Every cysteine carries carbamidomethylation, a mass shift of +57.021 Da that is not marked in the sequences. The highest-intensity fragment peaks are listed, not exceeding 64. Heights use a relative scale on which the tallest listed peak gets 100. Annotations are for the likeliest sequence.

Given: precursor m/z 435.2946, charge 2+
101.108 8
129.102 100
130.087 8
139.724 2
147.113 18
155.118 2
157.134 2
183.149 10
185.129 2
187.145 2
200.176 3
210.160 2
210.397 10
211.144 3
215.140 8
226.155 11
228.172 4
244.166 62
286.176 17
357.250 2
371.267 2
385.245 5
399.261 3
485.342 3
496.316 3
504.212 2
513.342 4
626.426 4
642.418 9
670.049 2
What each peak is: 147.113: y1, 244.166: y2, 357.250: y3, 642.418: y6, 228.172: b2, 513.342: b5, 626.426: b6, 129.102: y1-18, 130.087: y1-17, 226.155: y2-18, 210.160: b2-18, 211.144: b2-17, 496.316: b5-17, 101.108: a1, 200.176: a2, 485.342: a5, 157.134: internal LA-28, 185.129: internal LA, 187.145: internal TL-28, 215.140: internal TL, 286.176: internal TLA, 385.245: internal VTLA, 399.261: internal TLAI
Call: KVTLAIPK [99%]
PTMs: none
Error: +0.1 ppm
Explained intensity: 90%
Bonds covered: 4 of 7
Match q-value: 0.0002
Residues the ladder does not order: K1-V2, T3-A5

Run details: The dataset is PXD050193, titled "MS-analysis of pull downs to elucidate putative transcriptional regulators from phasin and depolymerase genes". In terms of species, the sample is from Cupriavidus necator H16. The protease here was trypsin. The experiment used Q Exactive HF as its mass spectrometer. Fragment peaks have been charge-reduced to 1+ wherever their charge could be determined.